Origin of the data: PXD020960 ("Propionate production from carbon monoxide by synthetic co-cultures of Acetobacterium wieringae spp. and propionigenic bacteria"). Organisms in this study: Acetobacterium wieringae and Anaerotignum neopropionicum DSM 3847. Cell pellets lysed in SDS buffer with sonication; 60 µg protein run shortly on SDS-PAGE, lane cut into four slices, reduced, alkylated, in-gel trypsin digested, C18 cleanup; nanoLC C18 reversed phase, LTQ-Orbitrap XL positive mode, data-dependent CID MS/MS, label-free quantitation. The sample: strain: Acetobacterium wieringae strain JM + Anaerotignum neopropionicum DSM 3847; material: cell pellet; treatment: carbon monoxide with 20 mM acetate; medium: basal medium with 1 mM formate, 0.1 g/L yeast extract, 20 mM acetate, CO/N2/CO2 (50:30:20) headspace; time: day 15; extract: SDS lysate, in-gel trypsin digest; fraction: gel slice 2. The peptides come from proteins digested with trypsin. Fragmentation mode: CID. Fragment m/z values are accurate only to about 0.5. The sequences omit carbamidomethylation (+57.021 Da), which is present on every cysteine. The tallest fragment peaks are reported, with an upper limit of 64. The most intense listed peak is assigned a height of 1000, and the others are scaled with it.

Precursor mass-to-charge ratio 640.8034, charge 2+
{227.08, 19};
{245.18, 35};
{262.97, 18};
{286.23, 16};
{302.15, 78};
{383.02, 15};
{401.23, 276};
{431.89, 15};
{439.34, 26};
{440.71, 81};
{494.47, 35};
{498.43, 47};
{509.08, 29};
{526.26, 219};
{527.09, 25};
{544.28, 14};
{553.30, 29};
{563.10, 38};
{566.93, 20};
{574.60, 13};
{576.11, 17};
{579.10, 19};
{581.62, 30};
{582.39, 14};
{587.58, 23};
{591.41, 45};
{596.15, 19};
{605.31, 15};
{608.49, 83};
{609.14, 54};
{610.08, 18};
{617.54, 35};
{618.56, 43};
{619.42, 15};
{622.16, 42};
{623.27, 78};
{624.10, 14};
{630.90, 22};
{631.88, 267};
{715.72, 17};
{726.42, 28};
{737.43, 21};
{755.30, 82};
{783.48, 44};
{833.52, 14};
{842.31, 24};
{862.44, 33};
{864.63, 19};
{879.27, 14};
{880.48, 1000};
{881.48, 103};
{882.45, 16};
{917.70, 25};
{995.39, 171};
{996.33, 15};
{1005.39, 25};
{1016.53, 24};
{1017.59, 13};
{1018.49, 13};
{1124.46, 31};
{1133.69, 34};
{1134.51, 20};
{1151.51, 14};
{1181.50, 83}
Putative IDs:
* VGEDPGSISYEK	secure, 99%
Theoretical neutral mass: 1279.5932 Da | Precursor mass error: -0.8 ppm | Share of listed intensity explained: 69% | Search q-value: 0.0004 | Taxon: Acetobacterium wieringae | Stretches of unproven order: S7-I8, E11-K12
Annotated peaks: 880.48: y8; 401.23: b4; 631.88: parent-H2O++; 526.26: y4; 995.39: y9; 881.48: y8 M+1; 1181.50: y11; 755.30: b8; 440.71: y8++; 591.41: y11++; 783.48: y7; 862.44: y8-H2O; 1124.46: y10; 726.42: y6; 439.34: y3; 1005.39: b10; 527.09: y4 M+1; 842.31: b9; 737.43: b8-H2O; 996.33: y9 M+1